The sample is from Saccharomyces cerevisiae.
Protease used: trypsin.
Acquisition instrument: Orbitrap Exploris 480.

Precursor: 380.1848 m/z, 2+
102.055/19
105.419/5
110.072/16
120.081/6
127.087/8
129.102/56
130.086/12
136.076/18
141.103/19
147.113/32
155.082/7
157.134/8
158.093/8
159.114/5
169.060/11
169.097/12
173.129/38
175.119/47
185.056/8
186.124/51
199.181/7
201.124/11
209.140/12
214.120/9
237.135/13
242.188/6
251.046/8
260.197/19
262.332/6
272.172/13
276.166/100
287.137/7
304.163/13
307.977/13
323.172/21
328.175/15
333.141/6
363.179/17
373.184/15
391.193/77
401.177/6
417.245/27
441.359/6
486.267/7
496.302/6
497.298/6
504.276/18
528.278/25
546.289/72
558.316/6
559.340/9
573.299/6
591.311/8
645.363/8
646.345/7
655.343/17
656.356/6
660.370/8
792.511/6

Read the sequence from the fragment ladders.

The precursor ion at m/z 380.1848 carries charge 2+, so its neutral mass is 758.355 Da.

The y ladder begins at 19.018 (water plus a proton) and is read from the C-terminus:
y1 175.119: +156.101 = R
y2 276.166: +101.047 = T
y3 391.193: +115.027 = D
y4 504.276: +113.083 = L/I
y5 591.311: +87.035 = S
Gap from the last y ion to MH+: 168.05 = residues left unassigned

Together the steps give [168.05 Da]SLDTR, with each open stretch written as its mass. Each L may be isoleucine.

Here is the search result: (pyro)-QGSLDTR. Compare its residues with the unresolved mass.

(pyro)-QG accounts for the 168.05 gap (calc. 168.053).
Its calculated mass is 758.356 Da, and the precursor gives 758.355.

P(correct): 99%
Annotation: 158.093: y1-NH3, 169.060: b2, 175.119: y1, 276.166: y2, 373.184: y3-H2O, 391.193: y3, 486.267: y4-H2O, 504.276: y4, 573.299: y5-H2O, 591.311: y5